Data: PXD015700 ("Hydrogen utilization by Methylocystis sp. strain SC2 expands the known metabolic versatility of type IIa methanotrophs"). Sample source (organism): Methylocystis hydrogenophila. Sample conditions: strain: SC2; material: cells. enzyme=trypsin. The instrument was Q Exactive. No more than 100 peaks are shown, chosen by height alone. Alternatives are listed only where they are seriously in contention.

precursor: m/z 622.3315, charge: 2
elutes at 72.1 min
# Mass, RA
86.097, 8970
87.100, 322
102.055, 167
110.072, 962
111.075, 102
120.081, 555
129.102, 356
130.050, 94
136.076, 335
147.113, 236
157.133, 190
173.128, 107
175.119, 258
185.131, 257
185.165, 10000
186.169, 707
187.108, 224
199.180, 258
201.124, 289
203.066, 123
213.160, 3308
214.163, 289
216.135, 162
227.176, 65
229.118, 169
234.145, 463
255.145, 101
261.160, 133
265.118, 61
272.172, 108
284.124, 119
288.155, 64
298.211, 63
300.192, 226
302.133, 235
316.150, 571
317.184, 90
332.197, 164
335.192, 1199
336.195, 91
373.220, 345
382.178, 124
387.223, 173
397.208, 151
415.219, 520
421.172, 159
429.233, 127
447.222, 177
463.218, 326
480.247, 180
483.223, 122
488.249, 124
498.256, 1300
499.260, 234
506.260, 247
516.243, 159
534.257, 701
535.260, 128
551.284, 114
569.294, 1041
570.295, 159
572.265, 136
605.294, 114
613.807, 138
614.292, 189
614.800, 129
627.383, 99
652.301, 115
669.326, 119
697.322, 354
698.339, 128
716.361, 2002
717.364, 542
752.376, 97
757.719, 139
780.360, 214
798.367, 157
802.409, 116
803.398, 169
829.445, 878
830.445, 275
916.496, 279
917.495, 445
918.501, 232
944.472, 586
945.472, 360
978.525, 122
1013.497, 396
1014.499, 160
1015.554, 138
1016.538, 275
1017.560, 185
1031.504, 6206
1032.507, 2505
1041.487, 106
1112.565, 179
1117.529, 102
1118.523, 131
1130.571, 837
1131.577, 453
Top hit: IVSDIFAYTSK
Match confidence: 0.99
Modifications: none
Chemical formula: C58H90N12O18
Precursor error: -0.9 ppm
Bonds covered: 10 of 10
Annotated peaks: imm L/I 86.097, imm L/I 13C 87.100, imm F 120.081, y1-H2O 129.102, imm Y 136.076, y1 147.113, a2 185.165, a2 13C 186.169, internal VS 187.108, internal DI-CO 201.124, internal SD 203.066, b2 213.160, b2 13C 214.163, y2-H2O 216.135, internal DI 229.118, y2 234.145, internal IF 261.160, internal YT 265.118, internal VSD-H2O 284.124, b3 300.192, internal VSD 302.133, internal SDI 316.150, y3-H2O 317.184, internal IFA 332.197, y3 335.192, y3 13C 336.195, internal FAY 382.178, a4 387.223, b4-H2O 397.208, b4 415.219, internal DIFA 447.222, internal SDIF 463.218, y4-H2O 480.247, internal FAYT 483.223, y4 498.256, y4 13C 499.260, y5-H2O 551.284, y5 569.294, y5 13C 570.295, y6 716.361, y6 13C 717.364, y7 829.445, y7 13C 830.445, y8 944.472, y8 13C 945.472, y9-H2O 1013.497, y9-H2O 13C 1014.499, y9 1031.504, y9 13C 1032.507, y10-H2O 1112.565, y10 1130.571, y10 13C 1131.577